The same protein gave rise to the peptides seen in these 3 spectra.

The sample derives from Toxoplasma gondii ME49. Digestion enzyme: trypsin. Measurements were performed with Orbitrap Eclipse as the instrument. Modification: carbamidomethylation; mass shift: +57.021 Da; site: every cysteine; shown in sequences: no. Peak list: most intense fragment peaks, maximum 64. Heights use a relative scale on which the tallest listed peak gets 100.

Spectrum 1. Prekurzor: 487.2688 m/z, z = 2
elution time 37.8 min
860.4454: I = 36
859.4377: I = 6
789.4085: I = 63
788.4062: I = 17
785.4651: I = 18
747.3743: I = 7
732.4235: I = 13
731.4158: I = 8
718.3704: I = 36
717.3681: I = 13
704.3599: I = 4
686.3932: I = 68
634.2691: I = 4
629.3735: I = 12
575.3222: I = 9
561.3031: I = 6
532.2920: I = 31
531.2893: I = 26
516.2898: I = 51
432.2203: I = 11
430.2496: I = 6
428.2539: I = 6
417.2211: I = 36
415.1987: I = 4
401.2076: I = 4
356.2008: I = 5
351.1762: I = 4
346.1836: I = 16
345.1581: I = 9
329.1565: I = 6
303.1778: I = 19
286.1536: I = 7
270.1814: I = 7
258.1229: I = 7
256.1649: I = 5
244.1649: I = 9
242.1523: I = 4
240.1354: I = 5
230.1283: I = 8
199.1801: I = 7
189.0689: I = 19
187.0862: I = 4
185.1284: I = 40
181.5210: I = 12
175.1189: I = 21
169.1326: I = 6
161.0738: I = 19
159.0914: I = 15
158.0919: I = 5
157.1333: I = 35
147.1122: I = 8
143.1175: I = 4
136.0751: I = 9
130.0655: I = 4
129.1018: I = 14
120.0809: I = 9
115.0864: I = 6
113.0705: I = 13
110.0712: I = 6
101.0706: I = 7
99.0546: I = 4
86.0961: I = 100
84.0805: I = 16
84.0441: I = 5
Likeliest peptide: GMVGIVAGGGR
Confidence: almost certain, 99%
What each peak is:
860.4454: I = 36 <unassigned>
859.4377: I = 6 <unassigned>
789.4085: I = 63 <unassigned>
788.4062: I = 17 <unassigned>
785.4651: I = 18 <y9>
747.3743: I = 7 <unassigned>
732.4235: I = 13 <unassigned>
731.4158: I = 8 <unassigned>
718.3704: I = 36 <unassigned>
717.3681: I = 13 <unassigned>
704.3599: I = 4 <unassigned>
686.3932: I = 68 <y8>
634.2691: I = 4 <unassigned>
629.3735: I = 12 <y7>
575.3222: I = 9 <unassigned>
561.3031: I = 6 <unassigned>
532.2920: I = 31 <unassigned>
531.2893: I = 26 <unassigned>
516.2898: I = 51 <y6>
432.2203: I = 11 <unassigned>
430.2496: I = 6 <unassigned>
428.2539: I = 6 <unassigned>
417.2211: I = 36 <y5>
415.1987: I = 4 <unassigned>
401.2076: I = 4 <unassigned>
356.2008: I = 5 <unassigned>
351.1762: I = 4 <unassigned>
346.1836: I = 16 <y4>
345.1581: I = 9 <b4>
329.1565: I = 6 <y4-NH3>
303.1778: I = 19 <unassigned>
286.1536: I = 7 <unassigned>
270.1814: I = 7 <VGI internal>
258.1229: I = 7 <unassigned>
256.1649: I = 5 <unassigned>
244.1649: I = 9 <unassigned>
242.1523: I = 4 <unassigned>
240.1354: I = 5 <unassigned>
230.1283: I = 8 <unassigned>
199.1801: I = 7 <unassigned>
189.0689: I = 19 <b2>
187.0862: I = 4 <unassigned>
185.1284: I = 40 <unassigned>
181.5210: I = 12 <unassigned>
175.1189: I = 21 <y1>
169.1326: I = 6 <unassigned>
161.0738: I = 19 <a2>
159.0914: I = 15 <unassigned>
158.0919: I = 5 <y1-NH3>
157.1333: I = 35 <unassigned>
147.1122: I = 8 <unassigned>
143.1175: I = 4 <unassigned>
136.0751: I = 9 <unassigned>
130.0655: I = 4 <unassigned>
129.1018: I = 14 <unassigned>
120.0809: I = 9 <unassigned>
115.0864: I = 6 <unassigned>
113.0705: I = 13 <unassigned>
110.0712: I = 6 <unassigned>
101.0706: I = 7 <unassigned>
99.0546: I = 4 <unassigned>
86.0961: I = 100 <imm(L/I)>
84.0805: I = 16 <unassigned>
84.0441: I = 5 <unassigned>
Probable co-eluting peptide: LAAWVEQR, charge 2, m/z 486.77; its peaks: b2 185.13, b3 256.16, y2 303.18, y3 432.22, y4 531.29, y5 717.37, y6 788.41, y7 859.44

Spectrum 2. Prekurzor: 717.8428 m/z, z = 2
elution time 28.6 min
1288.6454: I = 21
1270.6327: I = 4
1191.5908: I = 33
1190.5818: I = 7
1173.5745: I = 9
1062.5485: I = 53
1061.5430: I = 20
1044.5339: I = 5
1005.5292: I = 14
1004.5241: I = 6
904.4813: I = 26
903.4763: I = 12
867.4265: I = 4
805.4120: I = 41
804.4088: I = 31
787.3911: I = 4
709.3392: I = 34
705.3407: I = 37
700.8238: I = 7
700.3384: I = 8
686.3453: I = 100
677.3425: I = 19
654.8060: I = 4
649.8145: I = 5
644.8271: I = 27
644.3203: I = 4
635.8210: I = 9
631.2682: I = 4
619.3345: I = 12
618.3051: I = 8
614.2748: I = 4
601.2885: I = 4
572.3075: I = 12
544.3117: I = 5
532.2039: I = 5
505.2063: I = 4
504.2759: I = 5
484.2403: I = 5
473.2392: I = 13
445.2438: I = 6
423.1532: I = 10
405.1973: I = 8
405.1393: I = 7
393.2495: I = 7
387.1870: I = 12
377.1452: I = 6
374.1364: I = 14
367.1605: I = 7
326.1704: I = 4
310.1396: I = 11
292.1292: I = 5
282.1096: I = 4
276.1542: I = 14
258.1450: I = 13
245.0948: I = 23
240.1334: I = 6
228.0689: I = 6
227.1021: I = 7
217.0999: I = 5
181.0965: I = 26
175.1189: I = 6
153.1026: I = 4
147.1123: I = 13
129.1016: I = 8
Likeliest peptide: M[Oxidation]PEGTVVSNVEEK
Confidence: almost certain, 99%
What each peak is:
1288.6454: I = 21 <unassigned>
1270.6327: I = 4 <unassigned>
1191.5908: I = 33 <unassigned>
1190.5818: I = 7 <y11>
1173.5745: I = 9 <y11-NH3>
1062.5485: I = 53 <unassigned>
1061.5430: I = 20 <y10>
1044.5339: I = 5 <unassigned>
1005.5292: I = 14 <unassigned>
1004.5241: I = 6 <y9>
904.4813: I = 26 <unassigned>
903.4763: I = 12 <y8>
867.4265: I = 4 <unassigned>
805.4120: I = 41 <unassigned>
804.4088: I = 31 <y7>
787.3911: I = 4 <y7-NH3>
709.3392: I = 34 <unassigned>
705.3407: I = 37 <y6>
700.8238: I = 7 <unassigned>
700.3384: I = 8 <unassigned>
686.3453: I = 100 <unassigned>
677.3425: I = 19 <unassigned>
654.8060: I = 4 <unassigned>
649.8145: I = 5 <unassigned>
644.8271: I = 27 <unassigned>
644.3203: I = 4 <y12++>
635.8210: I = 9 <unassigned>
631.2682: I = 4 <b6>
619.3345: I = 12 <unassigned>
618.3051: I = 8 <y5>
614.2748: I = 4 <unassigned>
601.2885: I = 4 <y5-NH3>
572.3075: I = 12 <unassigned>
544.3117: I = 5 <unassigned>
532.2039: I = 5 <b5>
505.2063: I = 4 <unassigned>
504.2759: I = 5 <unassigned>
484.2403: I = 5 <PEGTV internal>
473.2392: I = 13 <unassigned>
445.2438: I = 6 <unassigned>
423.1532: I = 10 <unassigned>
405.1973: I = 8 <y3>
405.1393: I = 7 <unassigned>
393.2495: I = 7 <unassigned>
387.1870: I = 12 <y3-H2O>
377.1452: I = 6 <unassigned>
374.1364: I = 14 <b3>
367.1605: I = 7 <b4-CH4SO>
326.1704: I = 4 <unassigned>
310.1396: I = 11 <b3-CH4SO>
292.1292: I = 5 <unassigned>
282.1096: I = 4 <unassigned>
276.1542: I = 14 <y2>
258.1450: I = 13 <y2-H2O>
245.0948: I = 23 <b2>
240.1334: I = 6 <unassigned>
228.0689: I = 6 <unassigned>
227.1021: I = 7 <unassigned>
217.0999: I = 5 <a2>
181.0965: I = 26 <b2-CH4SO>
175.1189: I = 6 <unassigned>
153.1026: I = 4 <unassigned>
147.1123: I = 13 <y1>
129.1016: I = 8 <y1-H2O>

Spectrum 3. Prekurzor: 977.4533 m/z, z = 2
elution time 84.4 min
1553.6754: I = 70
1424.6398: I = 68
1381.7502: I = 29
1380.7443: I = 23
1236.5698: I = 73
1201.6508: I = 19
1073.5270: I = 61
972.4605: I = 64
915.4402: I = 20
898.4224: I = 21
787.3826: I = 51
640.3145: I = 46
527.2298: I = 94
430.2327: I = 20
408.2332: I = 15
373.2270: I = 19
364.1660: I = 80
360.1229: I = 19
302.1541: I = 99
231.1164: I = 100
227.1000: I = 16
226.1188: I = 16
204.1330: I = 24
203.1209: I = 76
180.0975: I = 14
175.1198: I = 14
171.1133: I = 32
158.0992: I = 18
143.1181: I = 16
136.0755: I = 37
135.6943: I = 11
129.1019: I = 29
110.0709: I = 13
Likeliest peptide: MVAVEGMYTGQFIYCGK
Confidence: almost certain, 99%
What each peak is:
1553.6754: I = 70 <y13>
1424.6398: I = 68 <y12>
1381.7502: I = 29 <unassigned>
1380.7443: I = 23 <unassigned>
1236.5698: I = 73 <y10>
1201.6508: I = 19 <unassigned>
1073.5270: I = 61 <unassigned>
972.4605: I = 64 <y8>
915.4402: I = 20 <y7>
898.4224: I = 21 <y7-NH3>
787.3826: I = 51 <y6>
640.3145: I = 46 <y5>
527.2298: I = 94 <y4>
430.2327: I = 20 <unassigned>
408.2332: I = 15 <unassigned>
373.2270: I = 19 <unassigned>
364.1660: I = 80 <y3>
360.1229: I = 19 <unassigned>
302.1541: I = 99 <b3>
231.1164: I = 100 <b2>
227.1000: I = 16 <unassigned>
226.1188: I = 16 <unassigned>
204.1330: I = 24 <y2>
203.1209: I = 76 <a2>
180.0975: I = 14 <unassigned>
175.1198: I = 14 <unassigned>
171.1133: I = 32 <VA internal>
158.0992: I = 18 <unassigned>
143.1181: I = 16 <VA-CO internal>
136.0755: I = 37 <imm(Y)>
135.6943: I = 11 <unassigned>
129.1019: I = 29 <y1-H2O>
110.0709: I = 13 <unassigned>

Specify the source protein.
Ribosomal protein RPL8 (RPL8, A0A125YV57).

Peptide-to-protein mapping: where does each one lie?
MVAVEGMYTGQFIYCGK (76-92), MPEGTVVSNVEEK (107-119), GMVGIVAGGGR (164-174).

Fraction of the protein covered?
Sequence coverage: 41/260 residues, 16%.